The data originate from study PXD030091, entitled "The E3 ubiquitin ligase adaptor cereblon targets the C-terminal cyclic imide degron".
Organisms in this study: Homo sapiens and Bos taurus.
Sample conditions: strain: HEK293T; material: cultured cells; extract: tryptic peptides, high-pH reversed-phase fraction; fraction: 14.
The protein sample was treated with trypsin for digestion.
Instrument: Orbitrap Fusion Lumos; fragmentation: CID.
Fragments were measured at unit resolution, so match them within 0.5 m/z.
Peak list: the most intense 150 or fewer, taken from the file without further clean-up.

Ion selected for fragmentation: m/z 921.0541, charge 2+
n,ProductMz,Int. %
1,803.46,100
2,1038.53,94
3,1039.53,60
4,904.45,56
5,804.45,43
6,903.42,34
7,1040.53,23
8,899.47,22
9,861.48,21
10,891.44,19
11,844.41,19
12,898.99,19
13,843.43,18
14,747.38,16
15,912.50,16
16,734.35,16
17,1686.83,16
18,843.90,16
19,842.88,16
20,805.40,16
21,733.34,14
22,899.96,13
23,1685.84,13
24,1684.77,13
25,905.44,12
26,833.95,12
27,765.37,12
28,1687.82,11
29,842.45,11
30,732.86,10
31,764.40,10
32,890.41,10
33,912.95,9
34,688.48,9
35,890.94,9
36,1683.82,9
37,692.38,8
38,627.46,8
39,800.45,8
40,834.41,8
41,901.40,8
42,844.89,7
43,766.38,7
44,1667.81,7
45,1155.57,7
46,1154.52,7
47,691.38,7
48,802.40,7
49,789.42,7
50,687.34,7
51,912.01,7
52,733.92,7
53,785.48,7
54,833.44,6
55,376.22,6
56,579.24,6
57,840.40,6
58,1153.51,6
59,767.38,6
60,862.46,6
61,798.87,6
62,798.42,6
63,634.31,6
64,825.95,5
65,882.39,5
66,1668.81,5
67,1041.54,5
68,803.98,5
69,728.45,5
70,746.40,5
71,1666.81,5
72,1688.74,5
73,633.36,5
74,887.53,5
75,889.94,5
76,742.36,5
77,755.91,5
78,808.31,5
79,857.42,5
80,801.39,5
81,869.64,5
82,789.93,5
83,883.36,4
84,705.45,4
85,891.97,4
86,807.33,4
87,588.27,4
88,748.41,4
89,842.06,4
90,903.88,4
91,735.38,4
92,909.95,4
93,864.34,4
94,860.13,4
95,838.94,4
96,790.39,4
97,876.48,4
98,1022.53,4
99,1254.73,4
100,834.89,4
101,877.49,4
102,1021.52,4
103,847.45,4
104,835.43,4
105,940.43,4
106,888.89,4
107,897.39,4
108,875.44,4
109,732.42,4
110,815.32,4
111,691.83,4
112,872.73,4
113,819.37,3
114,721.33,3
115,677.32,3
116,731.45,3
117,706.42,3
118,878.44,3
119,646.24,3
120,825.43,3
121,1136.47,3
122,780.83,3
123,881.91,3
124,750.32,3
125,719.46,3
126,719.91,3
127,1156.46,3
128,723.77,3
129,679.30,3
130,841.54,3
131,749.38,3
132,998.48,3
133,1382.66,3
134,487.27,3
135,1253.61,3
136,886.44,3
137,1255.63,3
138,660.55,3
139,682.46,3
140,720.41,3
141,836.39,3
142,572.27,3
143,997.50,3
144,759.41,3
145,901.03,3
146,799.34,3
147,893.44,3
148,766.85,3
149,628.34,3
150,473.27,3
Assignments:
m/z 588.27: y5
m/z 687.34: y6 +V
m/z 800.45: y7 +L
m/z 1038.53: y9 +HT
m/z 688.48: b2 +(tmt)-TK(tmt)
m/z 803.46: b3 +D
m/z 940.43: b4 +H
m/z 1253.61: b7 +TLV
m/z 833.95: b11(2+)
m/z 785.48: b3-18
m/z 660.55: a2
m/z 801.39: y7 isotope
m/z 1039.53: y9 isotope
Match: (tmt)-TK(tmt)DHTLVQTIAR
Estimated probability: 99%
Lower-ranked matches: none
Mods: a TMT 6/10/11-plex tag on the N-terminus and a TMT 6/10/11-plex tag on K2
Chemical formula: C75[13C]8H143N21[15N]2O23
Share of listed intensity explained: 24%
Backbone bonds with an ion: 7 of 11
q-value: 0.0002
Protein: Ribosomal RNA processing protein 1 homolog B (RRP1B, Q14684)
Position in protein: 203-214
Taxon: Homo sapiens
Residues the ladder does not order: T1-K2, Q8-A11